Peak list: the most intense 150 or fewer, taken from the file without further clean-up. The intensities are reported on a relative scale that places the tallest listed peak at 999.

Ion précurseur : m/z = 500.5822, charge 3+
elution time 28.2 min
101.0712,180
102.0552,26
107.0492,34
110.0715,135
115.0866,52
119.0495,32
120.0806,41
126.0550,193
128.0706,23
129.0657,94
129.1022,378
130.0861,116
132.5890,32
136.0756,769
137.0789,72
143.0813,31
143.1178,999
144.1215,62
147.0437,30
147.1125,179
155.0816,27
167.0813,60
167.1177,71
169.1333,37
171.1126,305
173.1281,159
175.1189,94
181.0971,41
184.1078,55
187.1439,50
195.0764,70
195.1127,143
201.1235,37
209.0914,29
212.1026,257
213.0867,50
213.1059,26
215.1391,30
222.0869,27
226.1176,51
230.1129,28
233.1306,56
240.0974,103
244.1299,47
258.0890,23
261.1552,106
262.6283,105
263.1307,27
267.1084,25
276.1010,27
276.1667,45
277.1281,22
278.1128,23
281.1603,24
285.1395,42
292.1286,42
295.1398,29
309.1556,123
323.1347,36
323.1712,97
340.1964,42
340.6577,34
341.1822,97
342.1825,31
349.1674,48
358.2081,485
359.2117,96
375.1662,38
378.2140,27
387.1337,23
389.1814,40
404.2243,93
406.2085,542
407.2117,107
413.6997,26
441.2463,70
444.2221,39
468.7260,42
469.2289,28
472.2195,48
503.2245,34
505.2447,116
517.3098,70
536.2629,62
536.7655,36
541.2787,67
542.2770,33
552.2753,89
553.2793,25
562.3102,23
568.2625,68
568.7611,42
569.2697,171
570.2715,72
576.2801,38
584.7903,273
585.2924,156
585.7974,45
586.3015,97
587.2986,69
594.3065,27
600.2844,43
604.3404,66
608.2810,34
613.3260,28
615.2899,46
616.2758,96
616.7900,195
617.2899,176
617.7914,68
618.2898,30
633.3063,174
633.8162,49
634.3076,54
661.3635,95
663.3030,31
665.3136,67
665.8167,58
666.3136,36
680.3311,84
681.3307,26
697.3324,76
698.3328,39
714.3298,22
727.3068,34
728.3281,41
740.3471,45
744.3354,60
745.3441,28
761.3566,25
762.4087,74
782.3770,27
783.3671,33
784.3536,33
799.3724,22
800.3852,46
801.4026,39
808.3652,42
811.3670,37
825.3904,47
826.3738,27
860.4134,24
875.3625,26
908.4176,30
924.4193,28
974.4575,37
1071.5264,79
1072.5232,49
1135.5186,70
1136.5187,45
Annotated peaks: y1 = 147.11, y2 = 261.16, y3 = 358.21, y4 = 505.24, y5 = 633.31, y6 = 761.36, y7 = 924.42, y9 = 1135.52, y9(2+) = 568.26, y10(2+) = 616.79, y11(2+) = 665.31, b2 = 171.11, y1-18 = 129.10, y1-17 = 130.09, y2-17 = 244.13, y3-18 = 340.20, y3-17 = 341.18, y4-64 = 441.25, y5-17 = 616.28, y6-17 = 744.34, y9-64 = 1071.53, y9-64(2+) = 536.26, y10-64(2+) = 584.79, y10-17(2+) = 608.28, a2 = 143.12, PPN internal = 309.16, PNY internal = 375.17, PPPN internal = 406.21, PPNY internal = 472.22, PNYQ internal = 503.22, PPPNY internal = 569.27, PPPNYQ internal = 697.33, imm. Q = 101.07, imm. Y = 136.08, imm. Y 13C = 137.08, a2 13C = 144.12, y3-17 13C = 342.18, y3 13C = 359.21, PPPN internal 13C = 407.21, y9-64(2+) 13C = 536.77, y9(2+) 13C = 568.76, PPPNY internal 13C = 570.27, y10-64(2+) 13C = 585.29, y10-64(2+) 13C2 = 585.80, y10(2+) 13C = 617.29, y10(2+) 13C2 = 617.79, y10(2+) 13C3 = 618.29, y5 13C = 634.31, y11(2+) 13C = 665.82, y11(2+) 13C2 = 666.31, PPPNYQ internal 13C = 698.33, y6-17 13C = 745.34, y9-64 13C = 1072.52, y9 13C = 1136.52
Ranked matches:
  AVPPPNYQQM(+15.99)PNK: 99%
Modified residues: oxidation on M10; Molecular formula: C66H102N18O20S; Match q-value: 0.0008; Source protein: RNA-binding protein cabeza (caz, Q27294); Residues: 18-30

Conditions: Material from Drosophila melanogaster was analysed. Enzyme used for proteolysis: trypsin. Instrument used: Q Exactive. Fragmentation used: HCD.